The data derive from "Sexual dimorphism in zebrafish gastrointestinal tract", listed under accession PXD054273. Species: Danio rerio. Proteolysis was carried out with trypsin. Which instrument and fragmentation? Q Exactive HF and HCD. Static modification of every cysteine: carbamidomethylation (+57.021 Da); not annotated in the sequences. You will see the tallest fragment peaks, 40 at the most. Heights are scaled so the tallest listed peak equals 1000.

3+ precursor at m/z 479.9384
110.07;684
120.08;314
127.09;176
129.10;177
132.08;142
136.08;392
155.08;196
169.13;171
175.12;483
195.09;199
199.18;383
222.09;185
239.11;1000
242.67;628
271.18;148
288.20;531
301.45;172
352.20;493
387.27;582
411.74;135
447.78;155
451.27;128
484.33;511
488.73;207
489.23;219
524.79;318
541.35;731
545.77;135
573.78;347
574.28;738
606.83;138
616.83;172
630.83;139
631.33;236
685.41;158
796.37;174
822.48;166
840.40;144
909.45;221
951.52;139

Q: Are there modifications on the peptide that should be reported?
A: The answer is no.

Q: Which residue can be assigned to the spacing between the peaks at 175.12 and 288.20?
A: For a gap of 113.08, the match is leucine or isoleucine (L/I), with residue mass 113.08.

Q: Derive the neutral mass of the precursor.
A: M = (m/z − 1.00728) × 3 = 1436.793 Da.

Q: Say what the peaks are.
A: imm H at 110.07, imm F at 120.08, imm Y at 136.08, y1 at 175.12, a2 at 199.18, y2-NH3 at 271.18, y2 at 288.20, y6++ at 411.74, y8++ at 524.79, y5 at 685.41, y6 at 822.48, y7 at 951.52

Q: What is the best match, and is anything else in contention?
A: LLYPEHFHLLR
Assignment confidence: 99%
Likely also present: THIVGSDEHLGILGPVIR, 4+, precursor 479.02. Ions: b2 at 239.11, b3 at 352.20, y3 at 387.27, b4 at 451.27, y4 at 484.33, y5 at 541.35